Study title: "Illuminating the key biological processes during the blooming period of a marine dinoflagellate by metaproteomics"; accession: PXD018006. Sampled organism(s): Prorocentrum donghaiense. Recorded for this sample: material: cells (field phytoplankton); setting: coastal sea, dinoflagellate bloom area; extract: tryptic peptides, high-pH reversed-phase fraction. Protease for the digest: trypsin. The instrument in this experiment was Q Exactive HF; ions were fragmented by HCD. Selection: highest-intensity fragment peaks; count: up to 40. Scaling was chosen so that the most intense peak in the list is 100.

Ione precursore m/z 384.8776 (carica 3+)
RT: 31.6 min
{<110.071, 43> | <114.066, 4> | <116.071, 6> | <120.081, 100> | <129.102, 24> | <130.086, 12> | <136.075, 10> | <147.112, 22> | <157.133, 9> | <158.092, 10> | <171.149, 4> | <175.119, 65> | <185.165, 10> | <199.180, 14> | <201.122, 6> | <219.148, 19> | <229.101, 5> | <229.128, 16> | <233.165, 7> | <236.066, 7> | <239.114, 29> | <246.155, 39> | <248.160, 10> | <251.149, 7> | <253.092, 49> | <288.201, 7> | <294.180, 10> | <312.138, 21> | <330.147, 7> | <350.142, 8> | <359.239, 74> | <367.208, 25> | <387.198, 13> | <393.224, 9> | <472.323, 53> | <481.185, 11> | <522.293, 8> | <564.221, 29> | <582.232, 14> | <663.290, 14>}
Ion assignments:
* 110.071 = immonium H
* 158.092 = y1-17
* 175.119 = y1
* 201.122 = internal TV
* 229.101 = internal PM
* 229.128 = y2-17
* 246.155 = y2
* 253.092 = b2
* 312.138 = internal PMT-18
* 330.147 = internal PMT
* 350.142 = b3
* 359.239 = y3
* 472.323 = y4
* 481.185 = b4
* 564.221 = b5-18
* 582.232 = b5
* 663.290 = b6-18
Peptide: DHPMTVLLAR, secure
PTMs: none | Mass error: -1.0 ppm | Explained intensity: 56% | Bonds covered: 8 of 9 | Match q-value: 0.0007 | Protein match: Uncharacterized protein (PCOR1329_LOCUS34522, A0ABN9T0Z2) | Measured neutral mass: 1151.611 Da